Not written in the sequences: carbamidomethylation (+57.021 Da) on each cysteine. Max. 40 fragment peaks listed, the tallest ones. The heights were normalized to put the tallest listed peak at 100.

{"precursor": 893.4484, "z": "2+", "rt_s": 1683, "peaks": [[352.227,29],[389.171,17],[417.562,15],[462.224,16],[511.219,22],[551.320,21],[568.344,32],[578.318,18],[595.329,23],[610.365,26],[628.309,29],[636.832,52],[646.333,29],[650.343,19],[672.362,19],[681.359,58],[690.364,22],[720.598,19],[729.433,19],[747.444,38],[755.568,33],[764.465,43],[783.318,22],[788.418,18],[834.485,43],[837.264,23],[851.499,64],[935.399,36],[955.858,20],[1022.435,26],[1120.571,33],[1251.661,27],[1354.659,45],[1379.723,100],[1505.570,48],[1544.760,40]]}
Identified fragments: y10 935.399, y11 1022.435, y16 1544.760, b5 568.344, b7 764.465, b8 851.499, b14 1379.723, b14(2+) 690.364, y4-H2O 389.171, b5-NH3 551.320, b7-NH3 747.444, b8-NH3 834.485, b13-NH3(2+) 646.333, b14-H2O(2+) 681.359, b16-H2O(2+) 788.418
Hits:
#1 QLKPTPVSPDGSTAVDSS, 0.90
Chemical formula: C75H124N20O30
Calculated monoisotopic mass: 1784.8792 Da
Precursor mass error: +1.7 ppm
Order not fixed by the main ion series: Q1-L2, K3-T5, P6-V7, P9-A14, V15-S18

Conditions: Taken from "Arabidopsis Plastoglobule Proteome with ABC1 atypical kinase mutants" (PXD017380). The specimen is from Arabidopsis thaliana. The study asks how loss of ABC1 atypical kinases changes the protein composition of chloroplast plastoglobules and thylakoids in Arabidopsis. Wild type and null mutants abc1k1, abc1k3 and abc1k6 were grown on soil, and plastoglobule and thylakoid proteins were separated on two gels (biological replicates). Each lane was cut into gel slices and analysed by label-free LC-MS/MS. The digesting enzyme was trypsin. Instrument | Q Exactive.